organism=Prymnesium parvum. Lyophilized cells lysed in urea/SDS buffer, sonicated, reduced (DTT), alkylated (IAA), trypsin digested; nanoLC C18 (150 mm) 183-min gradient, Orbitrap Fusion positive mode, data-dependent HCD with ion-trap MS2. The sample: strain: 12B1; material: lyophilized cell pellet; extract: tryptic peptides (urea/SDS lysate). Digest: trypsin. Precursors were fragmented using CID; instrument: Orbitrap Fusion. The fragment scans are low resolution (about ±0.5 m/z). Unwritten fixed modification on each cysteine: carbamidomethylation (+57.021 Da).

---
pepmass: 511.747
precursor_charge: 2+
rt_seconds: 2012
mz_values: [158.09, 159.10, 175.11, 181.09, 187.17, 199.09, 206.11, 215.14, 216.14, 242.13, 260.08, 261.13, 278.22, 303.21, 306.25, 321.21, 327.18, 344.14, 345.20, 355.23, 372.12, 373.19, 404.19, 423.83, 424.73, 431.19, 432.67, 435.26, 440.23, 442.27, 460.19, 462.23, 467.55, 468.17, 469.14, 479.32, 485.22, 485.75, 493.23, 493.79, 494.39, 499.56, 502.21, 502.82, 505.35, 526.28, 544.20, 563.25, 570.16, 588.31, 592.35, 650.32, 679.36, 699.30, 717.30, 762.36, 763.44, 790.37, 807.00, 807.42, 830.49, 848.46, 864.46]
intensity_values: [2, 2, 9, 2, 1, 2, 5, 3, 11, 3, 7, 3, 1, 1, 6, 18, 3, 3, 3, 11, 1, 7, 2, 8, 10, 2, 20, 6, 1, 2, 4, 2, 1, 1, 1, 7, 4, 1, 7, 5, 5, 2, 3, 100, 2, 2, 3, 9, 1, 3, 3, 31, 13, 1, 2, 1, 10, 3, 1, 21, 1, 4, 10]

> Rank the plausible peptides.
SATLSQEMR (99%)

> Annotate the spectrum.
159.10 b2, 175.11 y1, 242.13 b3-H2O, 260.08 b3, 306.25 y2, 355.23 b4-H2O, 373.19 b4, 423.83 y7-H2O 2+, 432.67 y7 2+, 435.26 y3, 442.27 b5-H2O, 460.19 b5, 502.82 precursor-H2O 2+, 563.25 y4, 588.31 b6, 650.32 y5, 717.30 b7, 763.44 y6, 848.46 b8, 864.46 y7

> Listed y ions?
y1, y2, y3, y4, y5, y6 and y7.

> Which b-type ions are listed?
b2, b3, b4, b5, b6, b7 and b8.

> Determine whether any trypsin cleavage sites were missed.
No missed cleavages.

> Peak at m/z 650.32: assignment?
Peak m/z 650.32 -> y5: the last 5 residues (SQEMR), charge 1+.